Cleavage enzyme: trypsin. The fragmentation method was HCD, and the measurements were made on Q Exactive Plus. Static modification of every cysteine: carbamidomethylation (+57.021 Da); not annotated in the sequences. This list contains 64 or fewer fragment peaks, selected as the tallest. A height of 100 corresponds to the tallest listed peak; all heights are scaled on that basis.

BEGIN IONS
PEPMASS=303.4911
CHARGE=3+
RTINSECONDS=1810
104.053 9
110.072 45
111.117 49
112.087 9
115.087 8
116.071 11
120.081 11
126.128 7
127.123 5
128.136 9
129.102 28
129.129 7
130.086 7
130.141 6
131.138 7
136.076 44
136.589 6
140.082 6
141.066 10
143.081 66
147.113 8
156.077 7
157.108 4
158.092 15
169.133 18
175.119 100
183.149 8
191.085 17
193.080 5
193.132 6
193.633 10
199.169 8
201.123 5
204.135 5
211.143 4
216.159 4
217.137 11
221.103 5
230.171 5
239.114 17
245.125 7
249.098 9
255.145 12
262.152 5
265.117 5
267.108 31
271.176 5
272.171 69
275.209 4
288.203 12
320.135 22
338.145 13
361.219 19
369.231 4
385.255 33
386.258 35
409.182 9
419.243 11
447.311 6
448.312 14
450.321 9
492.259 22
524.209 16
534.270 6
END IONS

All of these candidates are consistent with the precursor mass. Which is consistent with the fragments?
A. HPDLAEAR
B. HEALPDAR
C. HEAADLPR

Option C. b and y ions matched in the spectrum: 2 for A, 3 for B and 9 for C.

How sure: firm
Peak assignments: {"H immonium": 110.07, "R-NH3 immonium": 112.09, "AA-CO internal": 115.09, "y2++": 136.59, "AA internal": 143.08, "y1-H2O": 157.11, "y1-NH3": 158.09, "y1": 175.12, "LP-CO internal": 183.15, "y3++": 193.13, "LP internal": 211.14, "a2": 239.11, "b2-H2O": 249.10, "y2-NH3": 255.15, "b2": 267.11, "y2": 272.17, "b3-H2O": 320.14, "b3": 338.15, "y3": 385.26, "b4": 409.18, "b5": 524.21}